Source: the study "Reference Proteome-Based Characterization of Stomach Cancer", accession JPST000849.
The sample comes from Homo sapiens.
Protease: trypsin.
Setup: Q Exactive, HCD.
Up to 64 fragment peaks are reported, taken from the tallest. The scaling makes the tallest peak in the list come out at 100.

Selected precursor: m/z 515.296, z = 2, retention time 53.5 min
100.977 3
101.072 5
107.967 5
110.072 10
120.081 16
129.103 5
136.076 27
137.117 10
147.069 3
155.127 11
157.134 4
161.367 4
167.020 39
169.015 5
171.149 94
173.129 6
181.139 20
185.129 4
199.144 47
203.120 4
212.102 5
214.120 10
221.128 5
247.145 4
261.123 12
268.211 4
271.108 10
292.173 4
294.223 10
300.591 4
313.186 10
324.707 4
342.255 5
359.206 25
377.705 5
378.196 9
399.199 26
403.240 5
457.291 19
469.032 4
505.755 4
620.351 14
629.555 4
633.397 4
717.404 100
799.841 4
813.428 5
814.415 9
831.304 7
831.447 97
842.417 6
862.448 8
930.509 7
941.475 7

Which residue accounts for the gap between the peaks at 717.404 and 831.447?
The two peaks differ by 114.043; this matches asparagine (N), residue mass 114.043.

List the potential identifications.
VVNPYYLR(+6)
Probability correct: 99%

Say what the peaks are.
717.404 [y5], 831.447 [y6], 171.149 [a2], 199.144 [b2], 136.076 [imm Y], 359.206 [y5^2], 181.139 [y1], 457.291 [y3], 620.351 [y4], 261.123 [int(PY)], 313.186 [b3], 294.223 [y2], 214.120 [int(VN)], 814.415 [y6-NH3], 930.509 [y7], 212.102 [int(NP)]

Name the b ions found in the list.
b2 and b3.

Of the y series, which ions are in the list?
y1, y2, y3, y4, y5, y6 and y7.

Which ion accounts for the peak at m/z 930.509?
m/z 930.509 represents y7, namely the last 7 residues (VNPYYLR), charge 1+.

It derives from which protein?
5'-AMP-activated protein kinase catalytic subunit alpha-1 (PRKAA1, Q13131), residues 437 to 444.